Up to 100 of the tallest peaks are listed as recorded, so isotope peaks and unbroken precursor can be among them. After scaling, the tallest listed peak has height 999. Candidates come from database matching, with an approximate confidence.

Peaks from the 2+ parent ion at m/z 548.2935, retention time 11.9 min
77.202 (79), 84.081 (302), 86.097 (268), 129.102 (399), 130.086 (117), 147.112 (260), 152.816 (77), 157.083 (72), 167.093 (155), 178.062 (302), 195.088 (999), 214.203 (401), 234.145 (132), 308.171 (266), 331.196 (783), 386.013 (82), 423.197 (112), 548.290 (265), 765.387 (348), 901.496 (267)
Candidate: GHLDKVDPSK
Match confidence: 99%
Chemical formula: C47H78N14O16 | Monoisotopic mass: 1094.5720 Da | Explained intensity: 82% | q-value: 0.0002 | Protein match: ATP synthase alpha subunit C-terminal domain-containing protein (DPMN_112918, A0A9D4KHR7) | Residues: 16-25 | Organism: Dreissena polymorpha
Peaks accounted for: [(195.09, "b(2)"), (331.20, "y(3)"), (129.10, "y(1)-H2O"), (765.39, "b(7)"), (84.08, "imm. K-NH3"), (86.10, "imm. L/I"), (901.50, "y(8)"), (308.17, "b(3)"), (548.29, "prec²⁺"), (147.11, "y(1)"), (167.09, "a(2)"), (234.15, "y(2)"), (130.09, "y(1)-NH3"), (423.20, "b(4)")]

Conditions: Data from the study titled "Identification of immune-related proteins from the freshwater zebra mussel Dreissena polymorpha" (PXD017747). The sample was obtained from Dreissena polymorpha. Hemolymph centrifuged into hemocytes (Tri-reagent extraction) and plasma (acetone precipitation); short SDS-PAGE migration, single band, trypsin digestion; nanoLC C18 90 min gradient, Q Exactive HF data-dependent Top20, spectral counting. Proteins were digested with trypsin. Acquired on Q Exactive HF.